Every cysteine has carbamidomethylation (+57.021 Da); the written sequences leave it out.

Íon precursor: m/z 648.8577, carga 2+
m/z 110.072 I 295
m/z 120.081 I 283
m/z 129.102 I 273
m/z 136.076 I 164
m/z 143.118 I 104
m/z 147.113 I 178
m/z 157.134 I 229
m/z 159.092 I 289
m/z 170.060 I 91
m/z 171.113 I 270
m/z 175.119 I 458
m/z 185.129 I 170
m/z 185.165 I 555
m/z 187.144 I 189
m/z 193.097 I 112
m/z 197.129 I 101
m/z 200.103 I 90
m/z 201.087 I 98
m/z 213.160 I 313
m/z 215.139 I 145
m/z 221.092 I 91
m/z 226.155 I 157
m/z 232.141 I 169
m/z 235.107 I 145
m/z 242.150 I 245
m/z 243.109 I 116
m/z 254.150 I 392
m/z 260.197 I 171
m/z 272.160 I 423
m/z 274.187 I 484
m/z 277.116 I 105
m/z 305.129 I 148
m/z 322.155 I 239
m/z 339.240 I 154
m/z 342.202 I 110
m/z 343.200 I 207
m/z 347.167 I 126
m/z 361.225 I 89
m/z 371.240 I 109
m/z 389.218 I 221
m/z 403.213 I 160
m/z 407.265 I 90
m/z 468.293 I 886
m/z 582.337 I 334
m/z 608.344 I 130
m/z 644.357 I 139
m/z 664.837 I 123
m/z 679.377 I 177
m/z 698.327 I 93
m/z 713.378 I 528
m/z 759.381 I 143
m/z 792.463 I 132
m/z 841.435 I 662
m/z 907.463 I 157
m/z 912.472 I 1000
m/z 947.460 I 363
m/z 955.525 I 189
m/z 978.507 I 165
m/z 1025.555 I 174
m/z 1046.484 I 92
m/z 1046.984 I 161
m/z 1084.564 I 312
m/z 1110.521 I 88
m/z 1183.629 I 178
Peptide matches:
  IGTLAQMNPPVR - 99%
Modifications: none | Theoretical neutral mass: 1295.7020 Da | Bonds covered: 11 of 11 | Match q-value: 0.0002 | Observed mass: 1295.701 Da
Matched peaks: 912.472 y8 | 468.293 y4 | 841.435 y7 | 713.378 y6 | 274.187 y2 | 175.119 y1 | 272.160 b3 | 254.150 b3-18 | 582.337 y5 | 171.113 b2 | 157.134 internal LA-28 | 343.200 internal GTLA | 187.144 internal TL-28 | 1183.629 y11 | 1025.555 y9 | 185.129 internal LA | 215.139 internal TL | 371.240 y3 | 143.118 a2 | 197.129 internal PV | 200.103 internal AQ

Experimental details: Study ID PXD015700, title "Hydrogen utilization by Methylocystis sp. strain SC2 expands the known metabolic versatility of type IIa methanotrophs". Sample from Methylocystis hydrogenophila. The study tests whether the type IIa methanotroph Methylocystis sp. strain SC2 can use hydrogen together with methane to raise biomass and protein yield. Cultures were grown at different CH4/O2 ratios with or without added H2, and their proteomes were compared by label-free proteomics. Sample conditions: strain: SC2; material: cells. Proteolysis: trypsin. The instrument was Q Exactive.